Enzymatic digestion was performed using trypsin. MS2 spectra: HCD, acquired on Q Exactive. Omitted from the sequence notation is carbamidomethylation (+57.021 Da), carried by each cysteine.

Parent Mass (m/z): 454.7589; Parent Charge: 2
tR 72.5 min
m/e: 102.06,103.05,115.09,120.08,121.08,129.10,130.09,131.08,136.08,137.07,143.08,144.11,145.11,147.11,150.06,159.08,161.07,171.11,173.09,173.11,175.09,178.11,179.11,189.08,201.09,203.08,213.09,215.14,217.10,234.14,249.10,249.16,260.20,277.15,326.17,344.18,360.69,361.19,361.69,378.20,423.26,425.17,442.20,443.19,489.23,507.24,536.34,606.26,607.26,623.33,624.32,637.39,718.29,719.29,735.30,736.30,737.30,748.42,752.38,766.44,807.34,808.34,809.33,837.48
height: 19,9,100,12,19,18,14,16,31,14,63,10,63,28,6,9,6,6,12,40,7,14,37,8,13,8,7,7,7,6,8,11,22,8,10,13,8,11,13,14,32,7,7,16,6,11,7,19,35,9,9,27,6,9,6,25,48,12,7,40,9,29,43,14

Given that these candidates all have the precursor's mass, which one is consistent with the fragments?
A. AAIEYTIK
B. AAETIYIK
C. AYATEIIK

B, peptide AAETIYIK.

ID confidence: firm
Ions assigned: Imm-E 102.06, a(2)+ 115.09, y(1)-H2O+ 129.10, y(1)-NH3+ 130.09, Imm-Y 136.08, b(2)+ 143.08, y(1)+ 147.11, y(2)+ 260.20, int(ETI-H2O) 326.17, int(ETI) 344.18, int(TIY) 378.20, y(3)+ 423.26, int(ETIY) 507.24, y(4)+ 536.34, y(5)+ 637.39, y(6)-H2O+ 748.42, y(6)+ 766.44, y(7)+ 837.48